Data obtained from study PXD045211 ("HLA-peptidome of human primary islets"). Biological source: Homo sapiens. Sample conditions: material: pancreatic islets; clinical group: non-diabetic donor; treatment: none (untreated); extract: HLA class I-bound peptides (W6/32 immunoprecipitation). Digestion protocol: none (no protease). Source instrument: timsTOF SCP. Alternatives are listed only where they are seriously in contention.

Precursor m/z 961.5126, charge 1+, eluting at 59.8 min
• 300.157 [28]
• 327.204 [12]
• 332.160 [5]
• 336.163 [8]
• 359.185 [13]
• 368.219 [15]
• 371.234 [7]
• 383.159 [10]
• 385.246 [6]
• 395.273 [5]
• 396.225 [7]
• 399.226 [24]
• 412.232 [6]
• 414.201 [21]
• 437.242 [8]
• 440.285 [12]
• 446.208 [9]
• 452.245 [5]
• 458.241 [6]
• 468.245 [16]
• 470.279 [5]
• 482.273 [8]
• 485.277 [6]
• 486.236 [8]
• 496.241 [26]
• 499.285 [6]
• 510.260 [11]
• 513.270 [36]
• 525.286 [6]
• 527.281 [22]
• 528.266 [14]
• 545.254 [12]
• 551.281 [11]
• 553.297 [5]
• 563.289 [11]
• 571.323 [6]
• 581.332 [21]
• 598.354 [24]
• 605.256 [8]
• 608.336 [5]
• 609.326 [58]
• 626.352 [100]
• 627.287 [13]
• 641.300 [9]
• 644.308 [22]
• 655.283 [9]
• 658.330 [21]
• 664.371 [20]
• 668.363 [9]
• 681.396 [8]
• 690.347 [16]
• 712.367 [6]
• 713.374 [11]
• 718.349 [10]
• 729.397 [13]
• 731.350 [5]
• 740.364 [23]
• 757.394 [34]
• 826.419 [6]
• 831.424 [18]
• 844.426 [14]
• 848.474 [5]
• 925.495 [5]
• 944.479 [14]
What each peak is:
336.163,y3
563.289,y5
300.157,b3
399.226,b4
513.270,b5
626.352,b6
757.394,b7
844.426,b8
496.241,b5-NH3
609.326,b6-NH3
740.364,b7-NH3
826.419,b8-H2O
371.234,a4
485.277,a5
598.354,a6
729.397,a7
944.479,parent-NH3
327.204,int IVN
332.160,int LMS
440.285,int IVNL
446.208,int NLMS
458.241,int VNLM
Ranking:
  GEIVNLMSV: 0.99
Chemical formula: C41H72N10O14S
Precursor mass error: +10.7 ppm
Observed mass: 960.505 Da
Order taken from the database: G1-I3